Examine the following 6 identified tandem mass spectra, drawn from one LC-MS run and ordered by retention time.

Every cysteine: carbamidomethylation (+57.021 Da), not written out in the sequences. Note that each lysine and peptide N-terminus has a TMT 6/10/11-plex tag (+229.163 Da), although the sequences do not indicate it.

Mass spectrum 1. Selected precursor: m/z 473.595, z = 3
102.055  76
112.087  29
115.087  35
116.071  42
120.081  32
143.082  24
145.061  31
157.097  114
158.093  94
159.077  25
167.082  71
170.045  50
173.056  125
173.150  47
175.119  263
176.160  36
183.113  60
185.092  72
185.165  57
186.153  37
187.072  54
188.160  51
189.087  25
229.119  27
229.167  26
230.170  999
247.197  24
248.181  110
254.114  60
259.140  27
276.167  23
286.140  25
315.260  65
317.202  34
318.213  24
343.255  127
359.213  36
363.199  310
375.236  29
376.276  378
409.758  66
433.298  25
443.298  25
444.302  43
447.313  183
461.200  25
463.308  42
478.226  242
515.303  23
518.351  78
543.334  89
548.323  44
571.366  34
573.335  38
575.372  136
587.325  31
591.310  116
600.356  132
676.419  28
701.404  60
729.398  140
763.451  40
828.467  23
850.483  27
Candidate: LEAGEVIDSTR 99%
Explained intensity: 53%
Stretches of unproven order: E2-A3
Fragment assignments:
102.055  76 "imm E"
112.087  29 "imm R-17"
115.087  35 "n/a"
116.071  42 "n/a"
120.081  32 "n/a"
143.082  24 "n/a"
145.061  31 "n/a"
157.097  114 "n/a"
158.093  94 "y1-17"
159.077  25 "n/a"
167.082  71 "n/a"
170.045  50 "n/a"
173.056  125 "n/a"
173.150  47 "n/a"
175.119  263 "y1"
176.160  36 "n/a"
183.113  60 "n/a"
185.092  72 "n/a"
185.165  57 "n/a"
186.153  37 "n/a"
187.072  54 "n/a"
188.160  51 "n/a"
189.087  25 "n/a"
229.119  27 "n/a"
229.167  26 "n/a"
230.170  999 "whole tag"
247.197  24 "n/a"
248.181  110 "n/a"
254.114  60 "n/a"
259.140  27 "y2-17"
276.167  23 "y2"
286.140  25 "internal GEV"
315.260  65 "a1"
317.202  34 "n/a"
318.213  24 "n/a"
343.255  127 "b1"
359.213  36 "n/a"
363.199  310 "y3"
375.236  29 "n/a"
376.276  378 "n/a"
409.758  66 "n/a"
433.298  25 "n/a"
443.298  25 "n/a"
444.302  43 "a2"
447.313  183 "n/a"
461.200  25 "y4-17"
463.308  42 "n/a"
478.226  242 "y4"
515.303  23 "n/a"
518.351  78 "n/a"
543.334  89 "b3"
548.323  44 "n/a"
571.366  34 "n/a"
573.335  38 "n/a"
575.372  136 "n/a"
587.325  31 "n/a"
591.310  116 "y5"
600.356  132 "b4"
676.419  28 "n/a"
701.404  60 "a5"
729.398  140 "b5"
763.451  40 "n/a"
828.467  23 "b6"
850.483  27 "n/a"

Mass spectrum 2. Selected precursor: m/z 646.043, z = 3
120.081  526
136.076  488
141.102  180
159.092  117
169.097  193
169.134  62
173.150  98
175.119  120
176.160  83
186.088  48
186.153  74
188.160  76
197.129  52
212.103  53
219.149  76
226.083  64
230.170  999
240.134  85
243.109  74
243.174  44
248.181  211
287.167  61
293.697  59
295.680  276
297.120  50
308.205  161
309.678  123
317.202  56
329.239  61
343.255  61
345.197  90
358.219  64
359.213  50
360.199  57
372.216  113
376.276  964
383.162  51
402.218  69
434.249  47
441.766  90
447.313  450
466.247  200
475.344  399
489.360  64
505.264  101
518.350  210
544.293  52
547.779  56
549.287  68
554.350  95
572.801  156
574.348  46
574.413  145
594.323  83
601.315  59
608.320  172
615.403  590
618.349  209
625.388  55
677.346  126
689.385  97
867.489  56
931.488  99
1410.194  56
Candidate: VREEWASGAFVVK 98%
Explained intensity: 38%
Stretches of unproven order: W5-S7
Fragment assignments:
120.081  526 "imm F"
136.076  488 "n/a"
141.102  180 "n/a"
159.092  117 "imm W"
169.097  193 "n/a"
169.134  62 "n/a"
173.150  98 "n/a"
175.119  120 "n/a"
176.160  83 "n/a"
186.088  48 "n/a"
186.153  74 "n/a"
188.160  76 "n/a"
197.129  52 "n/a"
212.103  53 "n/a"
219.149  76 "n/a"
226.083  64 "n/a"
230.170  999 "whole tag"
240.134  85 "n/a"
243.109  74 "n/a"
243.174  44 "b2(2+)"
248.181  211 "n/a"
287.167  61 "n/a"
293.697  59 "n/a"
295.680  276 "n/a"
297.120  50 "n/a"
308.205  161 "n/a"
309.678  123 "n/a"
317.202  56 "n/a"
329.239  61 "b1"
343.255  61 "n/a"
345.197  90 "n/a"
358.219  64 "n/a"
359.213  50 "n/a"
360.199  57 "n/a"
372.216  113 "b4(2+)"
376.276  964 "y1"
383.162  51 "n/a"
402.218  69 "n/a"
434.249  47 "n/a"
441.766  90 "n/a"
447.313  450 "n/a"
466.247  200 "n/a"
475.344  399 "y2"
489.360  64 "n/a"
505.264  101 "n/a"
518.350  210 "n/a"
544.293  52 "b7(2+)"
547.779  56 "n/a"
549.287  68 "n/a"
554.350  95 "n/a"
572.801  156 "b8(2+)"
574.348  46 "n/a"
574.413  145 "y3"
594.323  83 "n/a"
601.315  59 "n/a"
608.320  172 "b9(2+)"
615.403  590 "n/a"
618.349  209 "n/a"
625.388  55 "n/a"
677.346  126 "n/a"
689.385  97 "n/a"
867.489  56 "n/a"
931.488  99 "n/a"
1410.194  56 "n/a"
Probably mixed in: M[Oxidation]QIANQYLIPAAK, 3+, precursor 645.71. Ions: y2 447.313, b2 505.264, y3 518.350, y4 615.403, b3 618.349, b4 689.385, b6 931.488

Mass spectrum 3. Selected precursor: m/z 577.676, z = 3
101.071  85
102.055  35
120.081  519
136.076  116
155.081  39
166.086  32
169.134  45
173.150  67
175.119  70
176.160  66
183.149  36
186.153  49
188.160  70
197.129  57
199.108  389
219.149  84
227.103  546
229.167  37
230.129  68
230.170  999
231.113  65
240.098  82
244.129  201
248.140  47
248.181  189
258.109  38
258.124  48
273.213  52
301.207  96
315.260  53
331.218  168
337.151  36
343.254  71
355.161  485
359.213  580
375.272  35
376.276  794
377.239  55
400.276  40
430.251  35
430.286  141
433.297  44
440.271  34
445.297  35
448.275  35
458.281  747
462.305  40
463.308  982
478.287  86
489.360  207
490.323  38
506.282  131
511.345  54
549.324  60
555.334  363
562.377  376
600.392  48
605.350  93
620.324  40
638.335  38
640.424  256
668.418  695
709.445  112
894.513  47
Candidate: EVPIPEQFVSK 99%
Explained intensity: 77%
Stretches of unproven order: P5-E6
Fragment assignments:
101.071  85 "imm Q"
102.055  35 "imm E"
120.081  519 "imm F"
136.076  116 "n/a"
155.081  39 "n/a"
166.086  32 "n/a"
169.134  45 "internal VP-28"
173.150  67 "n/a"
175.119  70 "n/a"
176.160  66 "n/a"
183.149  36 "n/a"
186.153  49 "n/a"
188.160  70 "n/a"
197.129  57 "internal VP"
199.108  389 "internal PE-28"
219.149  84 "n/a"
227.103  546 "internal PE"
229.167  37 "n/a"
230.129  68 "n/a"
230.170  999 "whole tag"
231.113  65 "n/a"
240.098  82 "internal EQ-18"
244.129  201 "n/a"
248.140  47 "n/a"
248.181  189 "n/a"
258.109  38 "internal EQ"
258.124  48 "n/a"
273.213  52 "n/a"
301.207  96 "n/a"
315.260  53 "n/a"
331.218  168 "a1"
337.151  36 "internal PEQ-18"
343.254  71 "n/a"
355.161  485 "internal PEQ"
359.213  580 "b1"
375.272  35 "n/a"
376.276  794 "y1"
377.239  55 "n/a"
400.276  40 "n/a"
430.251  35 "n/a"
430.286  141 "a2"
433.297  44 "n/a"
440.271  34 "b2-18"
445.297  35 "y2-18"
448.275  35 "n/a"
458.281  747 "b2"
462.305  40 "n/a"
463.308  982 "y2"
478.287  86 "n/a"
489.360  207 "n/a"
490.323  38 "n/a"
506.282  131 "n/a"
511.345  54 "n/a"
549.324  60 "n/a"
555.334  363 "b3"
562.377  376 "y3"
600.392  48 "n/a"
605.350  93 "n/a"
620.324  40 "n/a"
638.335  38 "n/a"
640.424  256 "a4"
668.418  695 "b4"
709.445  112 "y4"
894.513  47 "b6"

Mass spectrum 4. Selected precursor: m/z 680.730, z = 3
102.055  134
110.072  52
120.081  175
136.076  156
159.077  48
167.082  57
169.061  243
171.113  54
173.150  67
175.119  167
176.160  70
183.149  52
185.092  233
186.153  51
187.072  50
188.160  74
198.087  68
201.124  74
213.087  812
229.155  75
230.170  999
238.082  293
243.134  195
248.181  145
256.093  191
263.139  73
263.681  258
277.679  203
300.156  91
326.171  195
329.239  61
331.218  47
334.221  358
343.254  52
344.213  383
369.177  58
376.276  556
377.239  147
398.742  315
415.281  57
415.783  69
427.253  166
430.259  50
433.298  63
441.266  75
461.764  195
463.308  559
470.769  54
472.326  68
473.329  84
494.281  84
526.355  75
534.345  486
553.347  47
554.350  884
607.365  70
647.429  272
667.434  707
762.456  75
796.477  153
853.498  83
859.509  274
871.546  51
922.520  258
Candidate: NPLLEGSAAVPDIASK 99%
Explained intensity: 51%
Stretches of unproven order: S7-V10
Fragment assignments:
102.055  134 "imm E"
110.072  52 "n/a"
120.081  175 "n/a"
136.076  156 "n/a"
159.077  48 "n/a"
167.082  57 "n/a"
169.061  243 "n/a"
171.113  54 "n/a"
173.150  67 "n/a"
175.119  167 "n/a"
176.160  70 "n/a"
183.149  52 "n/a"
185.092  233 "n/a"
186.153  51 "n/a"
187.072  50 "n/a"
188.160  74 "n/a"
198.087  68 "n/a"
201.124  74 "n/a"
213.087  812 "n/a"
229.155  75 "n/a"
230.170  999 "whole tag"
238.082  293 "n/a"
243.134  195 "n/a"
248.181  145 "n/a"
256.093  191 "n/a"
263.139  73 "n/a"
263.681  258 "n/a"
277.679  203 "n/a"
300.156  91 "internal LEG"
326.171  195 "internal PDI"
329.239  61 "n/a"
331.218  47 "n/a"
334.221  358 "n/a"
343.254  52 "n/a"
344.213  383 "b1"
369.177  58 "n/a"
376.276  556 "y1"
377.239  147 "n/a"
398.742  315 "n/a"
415.281  57 "n/a"
415.783  69 "n/a"
427.253  166 "n/a"
430.259  50 "y6(2+)"
433.298  63 "n/a"
441.266  75 "b2"
461.764  195 "n/a"
463.308  559 "y2"
470.769  54 "n/a"
472.326  68 "n/a"
473.329  84 "n/a"
494.281  84 "n/a"
526.355  75 "a3"
534.345  486 "y3"
553.347  47 "n/a"
554.350  884 "b3"
607.365  70 "n/a"
647.429  272 "y4"
667.434  707 "b4"
762.456  75 "y5"
796.477  153 "b5"
853.498  83 "b6"
859.509  274 "y6"
871.546  51 "n/a"
922.520  258 "b7-18"

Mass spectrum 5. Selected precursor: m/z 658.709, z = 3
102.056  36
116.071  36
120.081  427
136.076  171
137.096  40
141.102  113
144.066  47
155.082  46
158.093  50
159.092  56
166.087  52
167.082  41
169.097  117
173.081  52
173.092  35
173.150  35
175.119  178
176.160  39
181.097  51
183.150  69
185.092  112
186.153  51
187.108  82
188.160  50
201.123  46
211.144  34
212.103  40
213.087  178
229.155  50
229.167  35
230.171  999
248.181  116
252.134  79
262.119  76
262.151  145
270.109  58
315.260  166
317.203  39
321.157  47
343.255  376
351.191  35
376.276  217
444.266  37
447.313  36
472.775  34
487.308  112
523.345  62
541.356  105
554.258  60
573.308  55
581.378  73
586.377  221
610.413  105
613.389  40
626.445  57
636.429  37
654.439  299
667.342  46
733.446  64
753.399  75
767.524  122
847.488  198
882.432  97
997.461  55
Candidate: IPTLLLPDGSALYESR 99%
Explained intensity: 46%
Stretches of unproven order: P2-T3, L6-P7, G9-A11, Y13-E14
Fragment assignments:
102.056  36 "imm E"
116.071  36 "n/a"
120.081  427 "n/a"
136.076  171 "imm Y"
137.096  40 "n/a"
141.102  113 "n/a"
144.066  47 "n/a"
155.082  46 "n/a"
158.093  50 "y1-17"
159.092  56 "n/a"
166.087  52 "n/a"
167.082  41 "n/a"
169.097  117 "n/a"
173.081  52 "n/a"
173.092  35 "n/a"
173.150  35 "n/a"
175.119  178 "y1"
176.160  39 "n/a"
181.097  51 "n/a"
183.150  69 "n/a"
185.092  112 "n/a"
186.153  51 "n/a"
187.108  82 "n/a"
188.160  50 "n/a"
201.123  46 "n/a"
211.144  34 "n/a"
212.103  40 "n/a"
213.087  178 "n/a"
229.155  50 "n/a"
229.167  35 "n/a"
230.171  999 "whole tag"
248.181  116 "n/a"
252.134  79 "n/a"
262.119  76 "n/a"
262.151  145 "y2"
270.109  58 "internal PDG"
315.260  166 "a1"
317.203  39 "n/a"
321.157  47 "n/a"
343.255  376 "b1"
351.191  35 "n/a"
376.276  217 "n/a"
444.266  37 "n/a"
447.313  36 "n/a"
472.775  34 "n/a"
487.308  112 "n/a"
523.345  62 "b3-18"
541.356  105 "b3"
554.258  60 "y4"
573.308  55 "n/a"
581.378  73 "n/a"
586.377  221 "n/a"
610.413  105 "n/a"
613.389  40 "n/a"
626.445  57 "a4"
636.429  37 "b4-18"
654.439  299 "b4"
667.342  46 "y5"
733.446  64 "n/a"
753.399  75 "n/a"
767.524  122 "b5"
847.488  198 "n/a"
882.432  97 "y8"
997.461  55 "y9"

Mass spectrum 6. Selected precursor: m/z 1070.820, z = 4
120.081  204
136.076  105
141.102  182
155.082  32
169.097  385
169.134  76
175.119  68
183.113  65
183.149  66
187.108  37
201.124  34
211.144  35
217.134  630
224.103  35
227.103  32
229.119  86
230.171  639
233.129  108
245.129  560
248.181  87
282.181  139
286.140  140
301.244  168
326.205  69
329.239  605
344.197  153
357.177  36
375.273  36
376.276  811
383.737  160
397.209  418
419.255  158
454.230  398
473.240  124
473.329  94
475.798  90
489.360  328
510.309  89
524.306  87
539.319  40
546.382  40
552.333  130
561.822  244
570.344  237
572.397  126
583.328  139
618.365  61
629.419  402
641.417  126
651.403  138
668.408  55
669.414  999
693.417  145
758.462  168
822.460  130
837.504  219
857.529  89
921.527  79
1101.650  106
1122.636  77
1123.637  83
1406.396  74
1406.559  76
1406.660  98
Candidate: VPGSVPALDGLIAPYSGEVM[Oxidation]APFSAGDSALPFVEGM[Oxidation]LK 90%
Explained intensity: 66%
Stretches of unproven order: P2-S4, P6-A7, L8-G10, L11-L30, P31-F32, G35-M36
Fragment assignments:
120.081  204 "imm F"
136.076  105 "imm Y"
141.102  182 "n/a"
155.082  32 "n/a"
169.097  385 "n/a"
169.134  76 "n/a"
175.119  68 "n/a"
183.113  65 "n/a"
183.149  66 "n/a"
187.108  37 "n/a"
201.124  34 "n/a"
211.144  35 "n/a"
217.134  630 "n/a"
224.103  35 "n/a"
227.103  32 "n/a"
229.119  86 "n/a"
230.171  639 "whole tag"
233.129  108 "n/a"
245.129  560 "n/a"
248.181  87 "n/a"
282.181  139 "internal PAL"
286.140  140 "internal LDG"
301.244  168 "a1"
326.205  69 "n/a"
329.239  605 "b1"
344.197  153 "internal PFV"
357.177  36 "internal ALDG"
375.273  36 "n/a"
376.276  811 "y1"
383.737  160 "n/a"
397.209  418 "internal PALD"
419.255  158 "n/a"
454.230  398 "internal PALDG"
473.240  124 "internal PFVE"
473.329  94 "n/a"
475.798  90 "n/a"
489.360  328 "y2"
510.309  89 "n/a"
524.306  87 "n/a"
539.319  40 "n/a"
546.382  40 "n/a"
552.333  130 "b4-18"
561.822  244 "n/a"
570.344  237 "b4"
572.397  126 "y3-64"
583.328  139 "y8(2+)"
618.365  61 "n/a"
629.419  402 "y4-64"
641.417  126 "a5"
651.403  138 "b5-18"
668.408  55 "n/a"
669.414  999 "b5"
693.417  145 "y4"
758.462  168 "y5-64"
822.460  130 "y5"
837.504  219 "b7"
857.529  89 "y6-64"
921.527  79 "y6"
1101.650  106 "y8-64"
1122.636  77 "b10"
1123.637  83 "b10 M+1"
1406.396  74 "n/a"
1406.559  76 "n/a"
1406.660  98 "n/a"

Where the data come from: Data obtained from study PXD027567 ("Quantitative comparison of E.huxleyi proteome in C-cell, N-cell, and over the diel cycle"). Source organism: Emiliania huxleyi. Proteins were proteolysed with trypsin. Instrument used: Q Exactive HF. Fragmentation used: HCD.